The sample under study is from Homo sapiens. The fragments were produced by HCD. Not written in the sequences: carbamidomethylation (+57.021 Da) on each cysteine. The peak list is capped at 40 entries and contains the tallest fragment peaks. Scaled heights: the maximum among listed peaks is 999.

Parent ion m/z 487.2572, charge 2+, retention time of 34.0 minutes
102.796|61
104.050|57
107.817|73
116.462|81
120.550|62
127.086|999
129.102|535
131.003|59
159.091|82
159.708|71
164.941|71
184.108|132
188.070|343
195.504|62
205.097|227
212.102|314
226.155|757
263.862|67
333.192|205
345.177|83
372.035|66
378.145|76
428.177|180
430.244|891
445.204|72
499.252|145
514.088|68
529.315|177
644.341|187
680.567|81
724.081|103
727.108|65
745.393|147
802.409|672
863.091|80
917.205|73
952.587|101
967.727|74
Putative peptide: (carb)-KGTDVPKW
Estimated confidence: firm
Next best: none in contention
Chemical formula: C44H68N12O13
Mass error: -3.1 ppm
Bond coverage: 7 of 7
Observed mass: 972.500 Da
Assigned peaks: 159.091 imm(W) | 205.097 y1 | 212.102 b2-NH3 | 226.155 internal PK | 333.192 y2 | 428.177 b4-NH3 | 430.244 y3 | 445.204 b4 | 529.315 y4 | 644.341 y5 | 745.393 y6 | 802.409 y7